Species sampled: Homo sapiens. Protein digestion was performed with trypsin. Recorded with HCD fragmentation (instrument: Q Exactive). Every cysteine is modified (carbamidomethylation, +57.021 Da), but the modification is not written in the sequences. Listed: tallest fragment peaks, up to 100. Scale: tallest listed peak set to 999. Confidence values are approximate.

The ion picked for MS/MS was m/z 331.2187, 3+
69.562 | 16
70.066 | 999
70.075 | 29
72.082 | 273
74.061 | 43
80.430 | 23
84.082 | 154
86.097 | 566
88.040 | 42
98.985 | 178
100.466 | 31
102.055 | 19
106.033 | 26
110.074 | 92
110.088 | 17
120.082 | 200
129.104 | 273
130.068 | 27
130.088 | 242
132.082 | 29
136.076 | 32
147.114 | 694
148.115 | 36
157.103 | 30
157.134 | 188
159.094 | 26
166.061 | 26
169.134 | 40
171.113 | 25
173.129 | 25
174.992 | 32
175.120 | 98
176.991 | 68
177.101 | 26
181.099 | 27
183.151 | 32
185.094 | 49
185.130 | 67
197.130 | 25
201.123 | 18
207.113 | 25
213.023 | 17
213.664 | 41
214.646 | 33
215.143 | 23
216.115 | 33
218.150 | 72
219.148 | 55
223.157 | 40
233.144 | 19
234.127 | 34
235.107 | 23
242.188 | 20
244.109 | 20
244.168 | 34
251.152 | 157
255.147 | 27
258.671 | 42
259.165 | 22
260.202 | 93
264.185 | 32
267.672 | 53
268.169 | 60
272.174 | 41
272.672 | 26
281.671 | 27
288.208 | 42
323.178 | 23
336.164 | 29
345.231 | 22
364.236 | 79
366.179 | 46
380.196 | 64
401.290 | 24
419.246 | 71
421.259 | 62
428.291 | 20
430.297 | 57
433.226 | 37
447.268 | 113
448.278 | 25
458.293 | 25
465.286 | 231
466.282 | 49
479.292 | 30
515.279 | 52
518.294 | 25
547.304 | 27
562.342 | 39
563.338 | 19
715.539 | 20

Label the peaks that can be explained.
147.114 (y(1) +K), 74.061 (y(1)²⁺), 260.202 (y(2) +I), 430.297 (y(4) +VA), 264.185 (y(5)²⁺ +P), 251.152 (b(2) +LH), 364.236 (b(3) +L), 465.286 (b(4) +T), 233.144 (b(4)²⁺), 562.342 (b(5) +P), 281.671 (b(5)²⁺), 129.104 (y(1)-H2O), 130.088 (y(1)-NH3), 242.188 (y(2)-H2O), 447.268 (b(4)-H2O), 272.672 (b(5)-H2O²⁺), 223.157 (a(2)), 157.134 (int AI-CO), 169.134 (int PV-CO), 171.113 (int VA), 185.130 (int AI), 197.130 (int PV), 215.143 (int LT), 268.169 (int PVA), 70.066 (immonium P), 72.082 (immonium V), 84.082 (immonium K-NH3), 86.097 (immonium L/I), 110.074 (immonium H)

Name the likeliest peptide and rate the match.
- LHLTPVAIK - 95%